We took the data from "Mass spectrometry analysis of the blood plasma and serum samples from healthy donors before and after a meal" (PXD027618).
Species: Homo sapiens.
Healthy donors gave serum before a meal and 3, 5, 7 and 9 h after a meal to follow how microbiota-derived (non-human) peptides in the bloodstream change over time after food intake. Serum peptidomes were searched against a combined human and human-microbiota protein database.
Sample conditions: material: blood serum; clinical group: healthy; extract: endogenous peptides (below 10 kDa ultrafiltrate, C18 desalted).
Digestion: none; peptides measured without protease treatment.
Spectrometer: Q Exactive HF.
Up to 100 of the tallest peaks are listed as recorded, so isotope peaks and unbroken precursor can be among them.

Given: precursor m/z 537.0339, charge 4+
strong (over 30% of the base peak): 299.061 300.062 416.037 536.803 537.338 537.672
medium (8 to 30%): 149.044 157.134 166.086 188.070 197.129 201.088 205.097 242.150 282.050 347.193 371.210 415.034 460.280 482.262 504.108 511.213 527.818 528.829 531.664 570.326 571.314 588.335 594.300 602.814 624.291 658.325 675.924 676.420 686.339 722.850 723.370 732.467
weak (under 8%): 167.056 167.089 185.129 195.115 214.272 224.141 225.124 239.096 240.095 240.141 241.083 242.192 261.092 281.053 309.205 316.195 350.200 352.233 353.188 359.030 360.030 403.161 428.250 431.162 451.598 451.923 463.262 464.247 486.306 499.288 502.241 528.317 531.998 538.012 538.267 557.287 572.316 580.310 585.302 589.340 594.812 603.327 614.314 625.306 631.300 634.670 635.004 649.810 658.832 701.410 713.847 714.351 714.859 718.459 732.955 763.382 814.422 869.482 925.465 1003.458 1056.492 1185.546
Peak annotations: 347.19: y3 | 460.28: y4 | 588.34: y5 | 701.41: y6 | 185.13: b2 | 428.25: b4 | 557.29: b5 | 686.34: b6 | 814.42: b7 | 594.30: b10++ | 658.33: b11++ | 722.85: b12++ | 201.09: y2-H2O | 570.33: y5-H2O | 571.31: y5-NH3 | 1056.49: b9-H2O | 585.30: b10-H2O++ | 649.81: b11-NH3++ | 713.85: b12-H2O++ | 714.35: b12-NH3++ | 157.13: a2 | 499.29: int(QLKE) | 572.32: y5-NH3 13C | 589.34: y5 13C | 658.83: b11++ 13C | 714.86: b12-NH3++ 13C
Proposed peptide: ALKDEEKMELQEIQLKEA
Probability: 0.99
Chemical formula: C92H157N23O33S
Intensity explained: 24%
Bond coverage: 11 of 17
Protein: Tropomyosin alpha-3 chain (TPM3, P06753)
Residues the ladder does not order: A1-L2, K3-D4, M8-L10, K16-A18